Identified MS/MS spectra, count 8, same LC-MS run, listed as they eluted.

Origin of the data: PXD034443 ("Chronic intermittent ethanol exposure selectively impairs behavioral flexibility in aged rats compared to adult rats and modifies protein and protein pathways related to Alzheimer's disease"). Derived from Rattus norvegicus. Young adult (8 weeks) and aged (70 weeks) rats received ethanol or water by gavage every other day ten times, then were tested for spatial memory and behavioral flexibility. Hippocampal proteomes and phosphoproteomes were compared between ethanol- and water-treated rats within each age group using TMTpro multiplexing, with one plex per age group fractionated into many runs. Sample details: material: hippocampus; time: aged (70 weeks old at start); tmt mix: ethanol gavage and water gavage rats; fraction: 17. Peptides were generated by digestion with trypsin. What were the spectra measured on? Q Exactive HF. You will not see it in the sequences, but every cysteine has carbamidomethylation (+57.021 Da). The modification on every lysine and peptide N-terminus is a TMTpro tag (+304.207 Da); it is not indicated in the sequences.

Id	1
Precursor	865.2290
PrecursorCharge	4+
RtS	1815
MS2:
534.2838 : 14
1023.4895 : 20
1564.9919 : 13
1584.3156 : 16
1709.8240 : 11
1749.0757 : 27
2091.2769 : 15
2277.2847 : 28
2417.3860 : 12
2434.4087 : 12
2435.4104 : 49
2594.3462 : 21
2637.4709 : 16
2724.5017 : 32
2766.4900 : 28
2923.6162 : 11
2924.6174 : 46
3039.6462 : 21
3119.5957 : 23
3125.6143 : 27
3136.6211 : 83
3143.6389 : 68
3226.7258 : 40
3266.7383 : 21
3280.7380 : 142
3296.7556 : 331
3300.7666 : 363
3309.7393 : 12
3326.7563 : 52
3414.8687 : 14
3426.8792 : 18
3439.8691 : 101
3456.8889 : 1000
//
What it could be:
1. NDSLSSDQSESVRPSPPKPHRPK, 0.85
What each peak is: 1564.9919 [y8]; 1749.0757 [y10]; 2091.2769 [y13]; 2435.4104 [y16]; 2637.4709 [y18]; 2724.5017 [y19]; 2924.6174 [y21]; 3039.6462 [y22]; 534.2838 [b2]; 1023.4895 [b7]; 1709.8240 [b13]; 2417.3860 [y16-H2O]

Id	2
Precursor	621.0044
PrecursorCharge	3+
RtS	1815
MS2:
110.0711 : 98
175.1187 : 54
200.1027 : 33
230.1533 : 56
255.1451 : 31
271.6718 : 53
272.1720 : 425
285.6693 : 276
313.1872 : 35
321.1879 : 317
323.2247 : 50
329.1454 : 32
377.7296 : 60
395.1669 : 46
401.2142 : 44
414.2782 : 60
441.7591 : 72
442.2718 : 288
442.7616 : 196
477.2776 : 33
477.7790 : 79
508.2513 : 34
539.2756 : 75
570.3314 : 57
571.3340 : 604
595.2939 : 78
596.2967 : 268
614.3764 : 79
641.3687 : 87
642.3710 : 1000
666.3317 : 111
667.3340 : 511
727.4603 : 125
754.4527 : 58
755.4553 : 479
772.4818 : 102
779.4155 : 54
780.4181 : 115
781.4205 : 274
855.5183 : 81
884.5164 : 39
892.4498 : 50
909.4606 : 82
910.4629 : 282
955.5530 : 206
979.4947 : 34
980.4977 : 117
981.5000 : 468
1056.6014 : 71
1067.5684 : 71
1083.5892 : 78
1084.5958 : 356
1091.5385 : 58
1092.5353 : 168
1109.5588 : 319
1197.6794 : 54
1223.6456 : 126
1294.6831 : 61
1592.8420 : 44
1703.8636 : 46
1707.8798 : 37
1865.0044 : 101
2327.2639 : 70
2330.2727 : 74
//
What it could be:
1. HQALQAEIAGHEPR, 0.99
What each peak is: 175.1187 [y1]; 272.1720 [y2]; 401.2142 [y3]; 595.2939 [y5]; 666.3317 [y6]; 779.4155 [y7]; 979.4947 [y9]; 442.2718 [b1]; 570.3314 [b2]; 285.6693 [b2²⁺]; 641.3687 [b3]; 321.1879 [b3²⁺]; 754.4527 [b4]; 377.7296 [b4²⁺]; 441.7591 [b5²⁺]; 477.2776 [b6²⁺]; 255.1451 [y2-NH3]; 414.2782 [a1]; 313.1872 [internal-QAL]; 329.1454 [internal-QAE]; 395.1669 [internal-AGHE]; 110.0711 [Imm-H]

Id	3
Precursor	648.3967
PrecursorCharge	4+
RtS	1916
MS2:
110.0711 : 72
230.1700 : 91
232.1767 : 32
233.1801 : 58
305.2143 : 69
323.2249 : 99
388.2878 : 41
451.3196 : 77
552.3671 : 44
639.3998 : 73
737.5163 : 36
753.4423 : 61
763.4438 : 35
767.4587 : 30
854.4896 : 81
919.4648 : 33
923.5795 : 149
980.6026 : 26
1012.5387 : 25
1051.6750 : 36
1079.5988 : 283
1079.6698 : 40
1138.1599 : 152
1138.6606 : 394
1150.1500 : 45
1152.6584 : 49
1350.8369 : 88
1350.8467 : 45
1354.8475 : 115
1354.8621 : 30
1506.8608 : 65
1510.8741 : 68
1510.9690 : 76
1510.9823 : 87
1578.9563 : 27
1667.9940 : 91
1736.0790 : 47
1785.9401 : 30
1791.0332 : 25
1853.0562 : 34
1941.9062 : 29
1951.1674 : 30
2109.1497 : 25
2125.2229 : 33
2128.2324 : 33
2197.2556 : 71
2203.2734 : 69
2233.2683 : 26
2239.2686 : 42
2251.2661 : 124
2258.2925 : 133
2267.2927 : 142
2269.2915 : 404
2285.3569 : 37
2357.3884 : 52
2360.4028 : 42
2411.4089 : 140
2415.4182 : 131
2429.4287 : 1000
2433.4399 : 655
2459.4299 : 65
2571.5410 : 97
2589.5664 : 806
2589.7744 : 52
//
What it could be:
1. KADGVKPQTNSTK, 0.90
What each peak is: 451.3196 [y1]; 552.3671 [y2]; 639.3998 [y3]; 753.4423 [y4]; 854.4896 [y5]; 1079.5988 [y7]; 1667.9940 [y10]; 737.5163 [b1]; 923.5795 [b3]; 980.6026 [b4]; 1079.6698 [b5]; 1051.6750 [a5]; 305.2143 [cleaved tag]

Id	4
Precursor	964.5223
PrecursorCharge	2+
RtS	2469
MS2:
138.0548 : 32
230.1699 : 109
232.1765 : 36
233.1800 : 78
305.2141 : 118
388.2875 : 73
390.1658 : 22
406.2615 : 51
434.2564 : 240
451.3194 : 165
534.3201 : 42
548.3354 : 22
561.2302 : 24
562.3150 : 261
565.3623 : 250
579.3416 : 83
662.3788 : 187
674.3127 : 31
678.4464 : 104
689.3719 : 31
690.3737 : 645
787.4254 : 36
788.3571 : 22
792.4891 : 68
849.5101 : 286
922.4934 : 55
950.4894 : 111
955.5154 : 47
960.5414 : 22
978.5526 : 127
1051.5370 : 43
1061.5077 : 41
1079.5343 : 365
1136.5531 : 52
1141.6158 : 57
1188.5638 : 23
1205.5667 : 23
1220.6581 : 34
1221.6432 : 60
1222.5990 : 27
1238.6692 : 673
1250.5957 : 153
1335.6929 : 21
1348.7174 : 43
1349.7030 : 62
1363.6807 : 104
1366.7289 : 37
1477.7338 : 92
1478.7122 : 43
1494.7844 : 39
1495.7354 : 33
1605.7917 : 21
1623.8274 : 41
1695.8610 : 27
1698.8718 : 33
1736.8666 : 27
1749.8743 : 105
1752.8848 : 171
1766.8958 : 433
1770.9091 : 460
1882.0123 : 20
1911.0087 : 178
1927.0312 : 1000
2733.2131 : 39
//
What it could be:
1. EQQPYEGNINK, 0.99
What each peak is: 451.3194 [y1]; 565.3623 [y2]; 678.4464 [y3]; 792.4891 [y4]; 849.5101 [y5]; 978.5526 [y6]; 1141.6158 [y7]; 1238.6692 [y8]; 1366.7289 [y9]; 1494.7844 [y10]; 434.2564 [b1]; 562.3150 [b2]; 690.3737 [b3]; 787.4254 [b4]; 950.4894 [b5]; 1079.5343 [b6]; 1136.5531 [b7]; 1250.5957 [b8]; 1363.6807 [b9]; 1477.7338 [b10]; 548.3354 [y2-NH3]; 960.5414 [y6-H2O]; 1220.6581 [y8-H2O]; 1221.6432 [y8-NH3]; 1348.7174 [y9-H2O]; 1349.7030 [y9-NH3]; 406.2615 [a1]; 534.3201 [a2]; 662.3788 [a3]; 922.4934 [a5]; 1051.5370 [a6]; 1222.5990 [a8]; 1335.6929 [a9]; 955.5154 [prec-H2O²⁺]; 390.1658 [internal-PYE]; 561.2302 [internal-PYEGN]; 674.3127 [internal-PYEGNI]; 305.2141 [cleaved tag]

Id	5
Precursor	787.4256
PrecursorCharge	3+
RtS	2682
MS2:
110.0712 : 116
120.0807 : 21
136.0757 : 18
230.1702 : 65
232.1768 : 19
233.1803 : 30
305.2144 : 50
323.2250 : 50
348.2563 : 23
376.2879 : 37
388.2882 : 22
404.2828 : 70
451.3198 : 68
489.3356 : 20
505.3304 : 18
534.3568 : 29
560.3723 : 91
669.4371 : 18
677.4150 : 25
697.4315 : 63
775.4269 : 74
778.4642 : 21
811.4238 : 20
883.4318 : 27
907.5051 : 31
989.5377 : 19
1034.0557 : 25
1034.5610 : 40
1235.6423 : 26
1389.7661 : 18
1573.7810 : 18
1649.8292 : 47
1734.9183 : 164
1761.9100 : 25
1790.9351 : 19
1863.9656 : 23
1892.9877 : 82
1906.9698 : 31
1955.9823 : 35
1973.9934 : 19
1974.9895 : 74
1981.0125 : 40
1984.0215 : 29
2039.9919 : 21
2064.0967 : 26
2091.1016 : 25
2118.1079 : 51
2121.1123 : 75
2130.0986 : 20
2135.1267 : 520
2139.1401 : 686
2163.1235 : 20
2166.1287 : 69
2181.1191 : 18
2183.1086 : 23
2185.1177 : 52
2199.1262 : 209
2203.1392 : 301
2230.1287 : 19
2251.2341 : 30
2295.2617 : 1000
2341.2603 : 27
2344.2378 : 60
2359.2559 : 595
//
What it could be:
1. VTTATEQAEREEIM[Oxidation]K, 0.90
What each peak is: 451.3198 [y1]; 404.2828 [b1]; 505.3304 [b2]; 677.4150 [b4]; 778.4642 [b5]; 907.5051 [b6]; 1235.6423 [b9]; 1649.8292 [b12]; 534.3568 [y2-CH4SO]; 1389.7661 [y9-CH4SO]; 1892.9877 [y14-CH4SO]; 376.2879 [a1]; 305.2144 [cleaved tag]

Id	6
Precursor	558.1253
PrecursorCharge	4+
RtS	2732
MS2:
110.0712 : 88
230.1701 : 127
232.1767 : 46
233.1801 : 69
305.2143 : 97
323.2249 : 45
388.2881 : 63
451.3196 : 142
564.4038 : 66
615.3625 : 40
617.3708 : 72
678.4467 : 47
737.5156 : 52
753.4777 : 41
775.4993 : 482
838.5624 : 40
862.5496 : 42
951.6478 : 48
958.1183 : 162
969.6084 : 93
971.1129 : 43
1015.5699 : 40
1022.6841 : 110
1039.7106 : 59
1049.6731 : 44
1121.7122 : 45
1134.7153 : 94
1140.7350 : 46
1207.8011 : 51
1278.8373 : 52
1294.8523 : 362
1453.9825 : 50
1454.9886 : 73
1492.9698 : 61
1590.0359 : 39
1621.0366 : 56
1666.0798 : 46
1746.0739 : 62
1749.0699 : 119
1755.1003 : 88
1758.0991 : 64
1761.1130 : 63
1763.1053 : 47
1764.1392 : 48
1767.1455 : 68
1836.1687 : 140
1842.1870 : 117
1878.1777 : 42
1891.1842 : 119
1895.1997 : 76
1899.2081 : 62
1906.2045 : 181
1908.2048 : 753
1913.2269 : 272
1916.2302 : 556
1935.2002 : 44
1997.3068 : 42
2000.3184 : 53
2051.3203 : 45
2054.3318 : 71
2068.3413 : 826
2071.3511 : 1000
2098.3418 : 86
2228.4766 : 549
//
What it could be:
1. KTLAKPNLK, 0.90
What each peak is: 451.3196 [y1]; 564.4038 [y2]; 678.4467 [y3]; 775.4993 [y4]; 1207.8011 [y5]; 1278.8373 [y6]; 1492.9698 [y8]; 737.5156 [b1]; 838.5624 [b2]; 951.6478 [b3]; 1022.6841 [b4]; 1454.9886 [b5]; 1666.0798 [b7]; 305.2143 [cleaved tag]

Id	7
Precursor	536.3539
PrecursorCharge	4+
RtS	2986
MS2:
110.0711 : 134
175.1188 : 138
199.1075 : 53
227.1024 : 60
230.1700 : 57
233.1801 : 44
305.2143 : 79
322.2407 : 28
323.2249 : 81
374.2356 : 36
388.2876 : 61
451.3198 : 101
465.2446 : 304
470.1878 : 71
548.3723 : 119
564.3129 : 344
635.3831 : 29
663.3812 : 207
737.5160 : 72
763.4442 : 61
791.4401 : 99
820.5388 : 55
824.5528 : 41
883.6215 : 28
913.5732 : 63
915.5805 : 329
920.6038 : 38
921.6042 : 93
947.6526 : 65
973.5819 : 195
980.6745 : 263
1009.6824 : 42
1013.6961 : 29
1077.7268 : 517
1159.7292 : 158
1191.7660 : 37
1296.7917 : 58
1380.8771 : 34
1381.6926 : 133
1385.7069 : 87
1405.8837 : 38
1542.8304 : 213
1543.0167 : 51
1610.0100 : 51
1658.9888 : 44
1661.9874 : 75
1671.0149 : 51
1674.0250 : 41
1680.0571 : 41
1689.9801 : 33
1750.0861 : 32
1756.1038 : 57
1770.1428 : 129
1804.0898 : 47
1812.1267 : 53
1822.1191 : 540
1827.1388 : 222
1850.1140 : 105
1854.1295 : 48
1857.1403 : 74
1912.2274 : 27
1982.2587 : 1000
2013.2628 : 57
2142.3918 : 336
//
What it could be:
1. KKPIYINVVR, 0.90
What each peak is: 175.1188 [y1]; 763.4442 [y6]; 973.5819 [y8]; 1405.8837 [y9]; 737.5160 [b1]; 1543.0167 [b5]; 1770.1428 [b7]; 2142.3918 [prec]; 305.2143 [cleaved tag]

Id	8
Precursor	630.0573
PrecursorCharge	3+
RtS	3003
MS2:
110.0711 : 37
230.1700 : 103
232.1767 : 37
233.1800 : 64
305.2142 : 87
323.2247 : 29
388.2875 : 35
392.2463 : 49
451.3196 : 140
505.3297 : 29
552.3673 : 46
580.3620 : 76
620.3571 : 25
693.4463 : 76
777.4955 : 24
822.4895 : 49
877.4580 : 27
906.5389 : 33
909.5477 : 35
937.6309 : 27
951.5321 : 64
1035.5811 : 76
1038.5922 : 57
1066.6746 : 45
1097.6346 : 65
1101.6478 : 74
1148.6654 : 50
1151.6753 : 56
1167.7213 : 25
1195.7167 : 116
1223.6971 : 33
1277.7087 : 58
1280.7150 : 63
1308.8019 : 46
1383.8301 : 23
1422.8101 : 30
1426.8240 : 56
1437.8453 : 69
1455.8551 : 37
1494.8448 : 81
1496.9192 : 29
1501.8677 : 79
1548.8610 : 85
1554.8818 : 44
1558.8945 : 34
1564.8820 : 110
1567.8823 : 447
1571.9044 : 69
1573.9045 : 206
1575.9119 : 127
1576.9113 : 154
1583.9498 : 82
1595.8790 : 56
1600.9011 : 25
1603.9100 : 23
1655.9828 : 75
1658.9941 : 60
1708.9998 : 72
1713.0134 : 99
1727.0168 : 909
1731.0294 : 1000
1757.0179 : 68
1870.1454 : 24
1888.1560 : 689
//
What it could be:
1. SLKEEIEK, 0.90
What each peak is: 451.3196 [y1]; 580.3620 [y2]; 693.4463 [y3]; 822.4895 [y4]; 951.5321 [y5]; 1383.8301 [y6]; 1496.9192 [y7]; 392.2463 [b1]; 505.3297 [b2]; 937.6309 [b3]; 1066.6746 [b4]; 1195.7167 [b5]; 1308.8019 [b6]; 1437.8453 [b7]; 1167.7213 [a5]; 1888.1560 [prec]; 305.2142 [cleaved tag]